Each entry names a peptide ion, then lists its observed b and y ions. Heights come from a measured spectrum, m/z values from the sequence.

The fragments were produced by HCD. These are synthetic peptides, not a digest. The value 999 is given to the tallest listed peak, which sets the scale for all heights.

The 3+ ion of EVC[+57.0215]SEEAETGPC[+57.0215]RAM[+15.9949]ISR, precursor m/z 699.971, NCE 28
175.119, 20 y1
229.118, 110 b2
389.149, 60 b3
503.750, 80 y8++
532.260, 170 y9++
582.784, 240 y10++
647.306, 250 y11++
682.824, 519 y12++
747.345, 689 y13++
811.867, 480 y14++
855.383, 999 y15++
935.398, 909 y16++

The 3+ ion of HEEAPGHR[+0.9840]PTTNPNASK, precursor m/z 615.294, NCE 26
147.113, 20 y1
234.145, 50 y2
267.109, 140 b2
305.182, 20 y3
379.664, 170 b7++
396.151, 20 b3
458.207, 669 b8++
465.238, 240 y9++
467.188, 60 b4
506.733, 20 b9++
516.278, 70 y5
543.781, 90 y10++
557.257, 20 b10++
612.310, 20 y11++
621.263, 60 b6
630.321, 30 y6
664.803, 50 b12++
689.347, 70 y13++
724.866, 30 y14++
731.368, 50 y7
758.322, 90 b7
770.350, 20 b14++
789.387, 100 y15++
805.869, 30 b15++
832.416, 70 y8
849.385, 10 b16++
853.908, 100 y16++
915.407, 40 b8
929.469, 999 y9
1086.554, 20 y10

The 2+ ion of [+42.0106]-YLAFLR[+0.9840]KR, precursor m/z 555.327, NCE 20
175.119, 130 y1
303.214, 270 y2
319.165, 490 b2
390.202, 250 b3
396.248, 260 y6++
452.790, 999 y7++
537.271, 280 b4
573.383, 190 y4
720.452, 699 y5
791.489, 759 y6

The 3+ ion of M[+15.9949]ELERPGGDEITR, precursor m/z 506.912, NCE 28
175.119, 30 y1
276.167, 40 y2
277.085, 90 b2
338.160, 10 b5++
389.251, 60 y3
390.169, 50 b3
422.712, 80 y8++
500.762, 160 y9++
518.293, 80 y4
565.283, 679 y10++
621.826, 999 y11++
633.320, 10 y5
686.347, 340 y12++
690.342, 10 y6
747.363, 20 y7
844.416, 80 y8

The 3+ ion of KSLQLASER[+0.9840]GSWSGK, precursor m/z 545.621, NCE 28
147.113, 30 y1
204.134, 80 y2
229.142, 30 b4++
282.642, 30 y5++
285.684, 60 b5++
291.166, 160 y3
311.153, 10 y6++
321.203, 60 b6++
329.218, 20 b3
364.719, 30 b7++
389.696, 20 y7++
454.217, 10 y8++
457.277, 230 b4
477.246, 130 y4
497.733, 30 y9++
564.278, 130 y5
570.361, 400 b5
621.299, 999 y6
641.398, 290 b6
728.430, 140 b7
778.384, 60 y7
857.473, 210 b8
907.427, 20 y8
994.459, 50 y9

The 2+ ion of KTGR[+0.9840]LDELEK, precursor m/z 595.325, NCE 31
147.113, 931 y1
230.150, 272 b2
276.155, 500 y2
287.171, 23 b3
389.239, 341 y3
518.282, 568 y4
633.309, 318 y5
672.367, 227 b6
746.393, 999 y6
801.410, 250 b7
903.478, 23 y7
914.494, 204 b8
960.500, 363 y8
1043.537, 272 b9
1061.547, 545 y9

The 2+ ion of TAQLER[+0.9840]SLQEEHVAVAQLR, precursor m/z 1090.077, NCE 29
175.119, 100 y1
288.203, 90 y2
301.151, 460 b3
414.235, 170 b4
416.262, 130 y3
487.299, 859 y4
543.277, 350 b5
586.367, 330 y5
657.404, 859 y6
756.473, 310 y7
883.463, 110 y15++
893.532, 410 y8
1022.574, 360 y9
1151.617, 480 y10
1279.675, 470 y11
1392.759, 270 y12
1479.791, 999 y13

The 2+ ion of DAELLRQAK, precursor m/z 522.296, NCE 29
147.113, 919 y1
187.071, 849 b2
218.150, 230 y2
316.114, 360 b3
429.198, 210 b4
429.264, 999 y7++
464.782, 919 y8++
615.394, 330 y5
728.478, 290 y6
857.520, 280 y7
897.479, 340 b8

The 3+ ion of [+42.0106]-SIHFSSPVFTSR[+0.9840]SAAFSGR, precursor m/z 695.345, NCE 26
175.119, 20 y1
319.172, 40 y3
380.193, 20 b3
399.693, 30 b7++
466.241, 60 y4
520.760, 40 y10++
522.761, 70 b9++
537.278, 110 y5
573.285, 50 b10++
608.315, 130 y6
614.293, 10 b5
695.347, 999 y7
701.325, 50 b6
852.432, 50 y8
897.446, 190 b8
939.464, 20 y9
1040.512, 20 y10
1044.515, 70 b9
1145.563, 20 b10